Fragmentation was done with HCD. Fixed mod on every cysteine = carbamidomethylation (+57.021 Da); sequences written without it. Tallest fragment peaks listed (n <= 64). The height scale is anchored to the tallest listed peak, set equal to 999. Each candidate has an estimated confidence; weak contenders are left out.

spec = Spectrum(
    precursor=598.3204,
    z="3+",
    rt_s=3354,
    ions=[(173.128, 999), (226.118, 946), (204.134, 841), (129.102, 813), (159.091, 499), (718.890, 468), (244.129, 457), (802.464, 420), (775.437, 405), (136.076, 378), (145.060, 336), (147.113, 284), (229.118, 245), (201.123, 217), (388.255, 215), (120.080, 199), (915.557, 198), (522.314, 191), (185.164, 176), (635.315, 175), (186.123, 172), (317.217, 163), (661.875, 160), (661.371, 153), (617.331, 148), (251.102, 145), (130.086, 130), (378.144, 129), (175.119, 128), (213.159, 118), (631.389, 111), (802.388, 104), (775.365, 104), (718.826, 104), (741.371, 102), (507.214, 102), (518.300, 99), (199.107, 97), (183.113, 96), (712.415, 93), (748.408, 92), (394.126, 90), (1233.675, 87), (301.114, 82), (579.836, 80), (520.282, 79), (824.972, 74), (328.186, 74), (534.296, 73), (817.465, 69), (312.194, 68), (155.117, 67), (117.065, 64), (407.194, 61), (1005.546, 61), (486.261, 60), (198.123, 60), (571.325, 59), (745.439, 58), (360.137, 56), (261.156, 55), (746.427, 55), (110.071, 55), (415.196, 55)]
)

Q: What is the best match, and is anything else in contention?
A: [Carbamyl]-TVLDYDKIGKNDAIGK
Assignment confidence: high

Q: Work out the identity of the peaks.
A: 117.065 [a1]; 129.102 [y1-H2O]; 130.086 [y1-NH3]; 136.076 [immonium Y]; 145.060 [b1]; 147.113 [y1]; 186.123 [y2-H2O]; 204.134 [y2]; 226.118 [b2-H2O]; 244.129 [b2]; 301.114 [internal NDA]; 317.217 [y3]; 328.186 [internal VLD]; 388.255 [y4]; 394.126 [internal DYD]; 407.194 [internal YDK]; 415.196 [internal GKND]; 486.261 [y5-NH3]; 522.314 [y10^2]; 617.331 [y6]

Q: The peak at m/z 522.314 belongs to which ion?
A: Identity of m/z 522.314: y10^2 - the last 10 residues (KIGKNDAIGK), charge 2+.